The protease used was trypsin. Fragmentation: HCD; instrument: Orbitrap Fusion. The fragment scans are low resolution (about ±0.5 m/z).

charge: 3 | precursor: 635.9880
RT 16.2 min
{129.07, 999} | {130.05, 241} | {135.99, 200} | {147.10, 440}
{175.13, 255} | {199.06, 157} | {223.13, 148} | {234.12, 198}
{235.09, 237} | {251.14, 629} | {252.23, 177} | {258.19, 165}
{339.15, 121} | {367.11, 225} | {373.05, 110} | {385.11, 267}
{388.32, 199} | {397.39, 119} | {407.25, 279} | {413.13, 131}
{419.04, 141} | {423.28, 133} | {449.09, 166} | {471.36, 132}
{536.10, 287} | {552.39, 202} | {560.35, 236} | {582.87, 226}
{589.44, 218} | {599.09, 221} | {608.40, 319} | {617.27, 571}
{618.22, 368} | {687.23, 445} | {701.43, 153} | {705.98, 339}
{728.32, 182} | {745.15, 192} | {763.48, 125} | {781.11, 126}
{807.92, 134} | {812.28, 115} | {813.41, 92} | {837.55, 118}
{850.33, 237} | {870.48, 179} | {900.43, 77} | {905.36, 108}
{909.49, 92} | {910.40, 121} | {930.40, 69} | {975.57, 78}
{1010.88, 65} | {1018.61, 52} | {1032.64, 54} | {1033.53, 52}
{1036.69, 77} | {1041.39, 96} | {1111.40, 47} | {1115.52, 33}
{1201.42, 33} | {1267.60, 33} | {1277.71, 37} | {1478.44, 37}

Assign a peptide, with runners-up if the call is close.
KYKTPDHWYPSDLQK
Estimated probability: 99%

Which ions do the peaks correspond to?
y1-H2O at 129.07; Y immonium at 135.99; y1 at 147.10; b6^2 at 367.11; y3 at 388.32; b9^3 at 407.25; y6 at 687.23; y7 at 850.33; b7 at 870.48; b9-H2O at 1201.42

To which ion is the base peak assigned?
The m/z 129.07 peak is y1-H2O, meaning the last residue (K), charge 1+ after loss of water.

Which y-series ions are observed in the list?
y1, y3, y6 and y7.

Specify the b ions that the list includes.
b6, b7 and b9.

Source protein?
glutathione transferase (gstt1l.2.L, A0A974E1P9), residues 80 to 94; the same sequence is also encoded elsewhere (other genes: 2).